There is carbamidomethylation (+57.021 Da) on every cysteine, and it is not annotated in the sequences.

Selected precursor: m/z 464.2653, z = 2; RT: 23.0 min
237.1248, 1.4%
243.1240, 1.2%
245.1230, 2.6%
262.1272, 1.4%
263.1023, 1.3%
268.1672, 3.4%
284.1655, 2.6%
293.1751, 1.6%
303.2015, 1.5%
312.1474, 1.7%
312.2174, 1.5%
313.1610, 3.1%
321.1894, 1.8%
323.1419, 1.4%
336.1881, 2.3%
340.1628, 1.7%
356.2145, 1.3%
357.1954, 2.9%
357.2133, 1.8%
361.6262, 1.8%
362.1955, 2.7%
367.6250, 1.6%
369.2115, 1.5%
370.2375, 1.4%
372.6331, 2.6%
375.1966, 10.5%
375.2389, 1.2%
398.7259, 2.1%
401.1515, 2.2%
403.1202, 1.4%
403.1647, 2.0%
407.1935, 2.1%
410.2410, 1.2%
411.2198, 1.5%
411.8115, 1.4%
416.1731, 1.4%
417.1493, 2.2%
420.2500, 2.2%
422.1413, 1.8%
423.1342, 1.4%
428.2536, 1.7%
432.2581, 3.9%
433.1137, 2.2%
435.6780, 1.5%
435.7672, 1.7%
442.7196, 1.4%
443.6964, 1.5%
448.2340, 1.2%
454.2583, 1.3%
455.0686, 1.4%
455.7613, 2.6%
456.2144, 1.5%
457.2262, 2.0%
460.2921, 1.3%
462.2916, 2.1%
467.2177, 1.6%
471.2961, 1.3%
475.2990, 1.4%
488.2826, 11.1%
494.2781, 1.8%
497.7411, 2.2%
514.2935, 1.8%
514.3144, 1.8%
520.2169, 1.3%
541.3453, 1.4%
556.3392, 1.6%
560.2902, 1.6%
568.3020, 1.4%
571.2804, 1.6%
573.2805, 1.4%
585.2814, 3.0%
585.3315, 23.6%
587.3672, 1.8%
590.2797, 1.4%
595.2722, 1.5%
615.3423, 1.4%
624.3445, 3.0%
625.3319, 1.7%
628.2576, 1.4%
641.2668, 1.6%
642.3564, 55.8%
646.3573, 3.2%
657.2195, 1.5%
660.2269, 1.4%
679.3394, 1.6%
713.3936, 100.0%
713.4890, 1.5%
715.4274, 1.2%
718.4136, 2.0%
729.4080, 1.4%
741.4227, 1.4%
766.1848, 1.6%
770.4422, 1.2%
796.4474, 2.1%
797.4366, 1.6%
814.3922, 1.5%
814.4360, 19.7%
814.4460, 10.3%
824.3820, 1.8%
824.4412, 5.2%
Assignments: 375.1966 (y3), 488.2826 (y4), 585.3315 (y5), 293.1751 (y5++), 642.3564 (y6), 713.3936 (y7), 357.1954 (y7++), 814.4460 (y8), 568.3020 (y5-NH3), 284.1655 (y5-H2O++), 624.3445 (y6-H2O), 625.3319 (y6-NH3), 398.7259 (y8-H2O++), 268.1672 (b3-H2O), 455.7613 (p-NH3++)
Peptide: LTAGPLAER (secure)
Modifications: none; Elemental formula: C40H70N12O13; Error: -2.7 ppm; Share of listed intensity explained: 58%; Cleavages seen: 6 of 8; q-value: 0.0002; From protein: Dihydrofolate synthase/folylpolyglutamate synthase (CCNA_03655, A0A0H3CDY1); Location: 295-303; Taxon: Caulobacter vibrioides; Order taken from the database: A7-R9

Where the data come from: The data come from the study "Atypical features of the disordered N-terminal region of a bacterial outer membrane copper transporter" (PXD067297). Sample: Caulobacter vibrioides NA1000. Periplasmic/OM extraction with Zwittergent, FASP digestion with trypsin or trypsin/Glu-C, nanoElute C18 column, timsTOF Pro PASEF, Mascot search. Recorded for this sample: strain: NA1000; medium: PYE. The protease used was trypsin. Spectra from timsTOF Pro.